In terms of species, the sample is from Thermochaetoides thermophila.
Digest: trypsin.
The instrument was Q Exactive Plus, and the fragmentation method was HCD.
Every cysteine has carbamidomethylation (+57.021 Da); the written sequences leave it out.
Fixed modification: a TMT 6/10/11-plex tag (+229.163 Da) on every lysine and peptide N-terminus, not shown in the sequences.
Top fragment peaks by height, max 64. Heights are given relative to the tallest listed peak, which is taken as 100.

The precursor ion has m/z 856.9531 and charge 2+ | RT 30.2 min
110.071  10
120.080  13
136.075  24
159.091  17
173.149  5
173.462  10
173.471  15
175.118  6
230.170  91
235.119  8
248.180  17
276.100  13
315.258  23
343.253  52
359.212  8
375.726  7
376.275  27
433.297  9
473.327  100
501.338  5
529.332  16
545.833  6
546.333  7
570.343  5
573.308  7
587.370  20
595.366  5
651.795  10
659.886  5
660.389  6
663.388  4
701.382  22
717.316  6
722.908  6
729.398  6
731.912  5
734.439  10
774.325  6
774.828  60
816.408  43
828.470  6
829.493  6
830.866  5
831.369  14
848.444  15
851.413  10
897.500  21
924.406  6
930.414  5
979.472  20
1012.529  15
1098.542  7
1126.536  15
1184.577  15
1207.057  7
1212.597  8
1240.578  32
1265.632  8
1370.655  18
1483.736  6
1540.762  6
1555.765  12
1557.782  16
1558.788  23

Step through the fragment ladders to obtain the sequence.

Precursor (2+) at m/z 856.9531: neutral mass 1711.892 Da.

y ladder from the C-terminus, baseline water + proton = 19.018:
y1 376.275: +357.257 = K(+229.16)
y2 473.327: +97.052 = P
y3 587.370: +114.043 = N
y4 734.439: +147.069 = F
y5 897.500: +163.061 = Y
y6 1012.529: +115.029 = maybe D
y8 1184.577: +172.048 = maybe D + G; order not shown
y9 1370.655: +186.078 = W
Final y -> MH+: 342.24 = L/I with the terminal +229.16

b series, reading in from the N-terminus, initial value a proton (1.007):
b1 343.253: +342.246 = L/I with the terminal +229.16
b2 529.332: +186.079 = W
b4 701.382: +172.050 = maybe D + G; order not shown
b5 816.408: +115.026 = maybe D
b6 979.472: +163.064 = Y
b7 1126.536: +147.064 = F
b8 1240.578: +114.042 = N
Delta (MH+ - H2O - last b): 454.31 = maybe K(+229.16) + P; order not shown

That gives LW{172.050}{115.026}YFNPK; these steps do not settle the rest. Each L may be isoleucine.

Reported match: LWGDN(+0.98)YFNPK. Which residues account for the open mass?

The gap of 172.050 is GD, calculated 172.048.
The gap of 115.026 is N(+0.98), calculated 115.027.
Total: 1711.898 Da calculated, 1711.892 Da from the precursor.

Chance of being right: 99%
Annotated peaks:
- y2, 473.327
- intact tag, 230.170
- b1, 343.253
- b5, 816.408
- b8, 1240.578
- y1, 376.275
- Imm-Y, 136.075
- a1, 315.258
- b4, 701.382
- y5, 897.500
- b6, 979.472
- y3, 587.370
- y9, 1370.655
- Imm-W, 159.091
- b2, 529.332
- y6, 1012.529
- p-NH3^2+, 848.444
- b7, 1126.536
- y8, 1184.577
- Imm-F, 120.080
- y4, 734.439
- a7, 1098.542
- a2, 501.338
- y3-NH3, 570.343